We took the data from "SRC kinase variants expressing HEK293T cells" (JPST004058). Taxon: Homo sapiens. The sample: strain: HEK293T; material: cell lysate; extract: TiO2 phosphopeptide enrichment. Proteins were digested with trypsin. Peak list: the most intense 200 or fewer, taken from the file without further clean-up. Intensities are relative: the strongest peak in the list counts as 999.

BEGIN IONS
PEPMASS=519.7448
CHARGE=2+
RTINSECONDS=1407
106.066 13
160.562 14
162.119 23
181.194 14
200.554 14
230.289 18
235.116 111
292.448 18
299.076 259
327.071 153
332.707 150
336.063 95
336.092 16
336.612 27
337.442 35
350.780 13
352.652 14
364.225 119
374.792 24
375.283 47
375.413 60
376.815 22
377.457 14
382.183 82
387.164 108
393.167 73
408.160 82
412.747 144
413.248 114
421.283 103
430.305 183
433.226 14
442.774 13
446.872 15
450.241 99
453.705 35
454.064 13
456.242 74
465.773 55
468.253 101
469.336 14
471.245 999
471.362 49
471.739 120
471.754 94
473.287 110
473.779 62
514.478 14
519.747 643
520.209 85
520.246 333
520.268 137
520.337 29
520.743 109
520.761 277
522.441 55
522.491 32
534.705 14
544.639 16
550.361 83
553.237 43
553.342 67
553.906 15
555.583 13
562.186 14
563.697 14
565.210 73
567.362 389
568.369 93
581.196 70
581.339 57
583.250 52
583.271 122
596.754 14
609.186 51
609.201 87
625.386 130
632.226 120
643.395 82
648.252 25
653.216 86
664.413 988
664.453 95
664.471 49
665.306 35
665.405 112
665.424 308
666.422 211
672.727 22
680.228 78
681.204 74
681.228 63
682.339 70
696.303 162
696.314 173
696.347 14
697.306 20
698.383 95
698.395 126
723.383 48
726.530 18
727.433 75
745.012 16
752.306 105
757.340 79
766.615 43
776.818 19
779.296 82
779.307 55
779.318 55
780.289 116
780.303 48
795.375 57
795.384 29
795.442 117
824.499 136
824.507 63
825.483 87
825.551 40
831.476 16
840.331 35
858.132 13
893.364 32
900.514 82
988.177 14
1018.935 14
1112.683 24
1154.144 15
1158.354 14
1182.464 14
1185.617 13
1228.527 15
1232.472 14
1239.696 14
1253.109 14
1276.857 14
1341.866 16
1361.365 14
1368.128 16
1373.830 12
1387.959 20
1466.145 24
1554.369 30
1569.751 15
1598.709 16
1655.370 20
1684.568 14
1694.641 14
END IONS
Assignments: 430.305 [y4]; 567.362 [y5 +H]; 664.413 [y6 +P]; 332.707 [y6 2+]; 795.442 [y7 +M]; 609.186 [b4]; 680.228 [b5 +A]; 779.296 [b6 +V]; 581.196 [a4]; 519.747 [precursor 2+]; 520.246 [precursor 2+ M+1]; 520.743 [precursor 2+ M+2]; 568.369 [y5 M+1]; 681.228 [b5 M+1]
Peptide call: Y[+79.9663]MPHAVLK
Chance of being right: 0.99
Monoisotopic mass: 1037.4769 Da | Error: -1.8 ppm | Cleavages seen: 6 of 7 | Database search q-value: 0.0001 | Precursor neutral mass: 1037.475 Da